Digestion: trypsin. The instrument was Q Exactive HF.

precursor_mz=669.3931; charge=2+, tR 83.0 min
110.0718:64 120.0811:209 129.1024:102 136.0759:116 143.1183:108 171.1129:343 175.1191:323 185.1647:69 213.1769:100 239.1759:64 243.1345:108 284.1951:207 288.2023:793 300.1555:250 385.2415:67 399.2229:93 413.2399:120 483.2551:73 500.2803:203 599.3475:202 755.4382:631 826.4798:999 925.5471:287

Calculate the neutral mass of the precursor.
1336.772 Da, obtained as 2 × (m/z − 1.00728).

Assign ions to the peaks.
175.1191 y1 | 288.2023 y2 | 500.2803 y4 | 599.3475 y5 | 755.4382 y7 | 826.4798 y8 | 925.5471 y9 | 171.1129 b2 | 284.1951 b3 | 413.2399 b4 | 483.2551 y4-17 | 143.1183 a2 | 385.2415 a4 | 243.1345 internal LE | 300.1555 internal GLE | 399.2229 internal GLEV

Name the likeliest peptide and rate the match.
LGLEVAGVVPDIR
Conf.: 99%
Other candidates: none in contention

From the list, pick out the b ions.
b2, b3 and b4.

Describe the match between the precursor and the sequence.
The m/z calculates to 669.3930, so the error is +0.1 ppm.